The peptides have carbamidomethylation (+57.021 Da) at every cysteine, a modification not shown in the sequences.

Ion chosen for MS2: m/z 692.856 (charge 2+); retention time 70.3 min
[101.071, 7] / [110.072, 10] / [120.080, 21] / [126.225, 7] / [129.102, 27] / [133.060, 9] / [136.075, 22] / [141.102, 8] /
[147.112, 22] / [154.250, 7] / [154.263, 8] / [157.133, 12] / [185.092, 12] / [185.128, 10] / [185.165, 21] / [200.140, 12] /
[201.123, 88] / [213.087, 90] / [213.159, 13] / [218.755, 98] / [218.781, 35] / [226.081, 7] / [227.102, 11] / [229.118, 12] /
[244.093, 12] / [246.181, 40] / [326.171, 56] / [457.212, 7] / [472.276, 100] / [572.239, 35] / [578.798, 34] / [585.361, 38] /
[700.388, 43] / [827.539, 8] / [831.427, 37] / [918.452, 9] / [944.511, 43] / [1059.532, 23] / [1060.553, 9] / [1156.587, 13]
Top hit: DLPDLMDIPEVK (0.99)
Modifications: none
Bond coverage: 9 of 11
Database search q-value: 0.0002
Source protein: LD24679p (Ar5, Q9VHX4)
Protein positions: 232-243
Precursor neutral mass: 1383.697 Da
Residues the ladder does not order: D1-L2, P9-E10
Peak annotations: y1 147.112, y2 246.181, y4 472.276, y5 585.361, y6 700.388, y7 831.427, y8 944.511, y9 1059.532, y10 1156.587, y10^2 578.798, b2 229.118, b3 326.171, y1-H2O 129.102, a2 201.123, internal PD-CO 185.092, internal PD 213.087, internal PE 227.102, internal PDLM 457.212, internal PDLMD 572.239

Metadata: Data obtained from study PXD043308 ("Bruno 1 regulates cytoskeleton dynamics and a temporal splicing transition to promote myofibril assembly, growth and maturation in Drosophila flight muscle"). The biological source of the sample is Drosophila melanogaster. Recorded for this sample: material: flight muscle. enzyme=trypsin. Tandem mass spectra were obtained on Q Exactive HF by means of HCD fragmentation.